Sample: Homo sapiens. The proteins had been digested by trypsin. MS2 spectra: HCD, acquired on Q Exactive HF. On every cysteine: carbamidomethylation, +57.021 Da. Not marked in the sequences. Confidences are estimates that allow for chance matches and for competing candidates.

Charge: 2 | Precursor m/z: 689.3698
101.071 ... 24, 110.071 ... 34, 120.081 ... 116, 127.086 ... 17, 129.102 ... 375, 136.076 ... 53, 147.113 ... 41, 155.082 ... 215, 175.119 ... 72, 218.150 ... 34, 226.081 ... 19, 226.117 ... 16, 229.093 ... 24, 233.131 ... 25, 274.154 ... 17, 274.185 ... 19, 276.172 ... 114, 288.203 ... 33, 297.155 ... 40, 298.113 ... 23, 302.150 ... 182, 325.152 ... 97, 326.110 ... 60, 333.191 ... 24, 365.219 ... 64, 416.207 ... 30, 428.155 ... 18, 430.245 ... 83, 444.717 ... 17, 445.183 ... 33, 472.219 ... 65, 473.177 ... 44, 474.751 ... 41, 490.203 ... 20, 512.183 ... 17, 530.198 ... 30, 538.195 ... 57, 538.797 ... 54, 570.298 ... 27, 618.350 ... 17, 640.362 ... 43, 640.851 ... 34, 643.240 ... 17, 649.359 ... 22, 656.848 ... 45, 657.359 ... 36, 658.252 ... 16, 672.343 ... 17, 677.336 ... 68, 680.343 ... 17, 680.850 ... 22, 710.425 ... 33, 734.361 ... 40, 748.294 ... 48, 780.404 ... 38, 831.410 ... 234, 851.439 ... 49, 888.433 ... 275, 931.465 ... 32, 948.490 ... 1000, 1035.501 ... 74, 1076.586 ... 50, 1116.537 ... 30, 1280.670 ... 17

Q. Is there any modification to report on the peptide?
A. None.

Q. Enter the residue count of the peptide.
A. 12 residues in total.

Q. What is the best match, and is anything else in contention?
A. {"PGFKPASQQVYR": 0.99}

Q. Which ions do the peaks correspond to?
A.
y8 948.490
b2 155.082
b3 302.150
imm(F) 120.081
int. FK 276.172
b4 430.245
y1 175.119
y9++ 538.797
imm(Y) 136.076
y9 1076.586
y7 851.439
y8++ 474.751
y6 780.404
y8-NH3 931.465
imm(Q) 101.071
int. GFK 333.191
p-NH3++ 680.850
y11 1280.670
a2 127.086
a3 274.154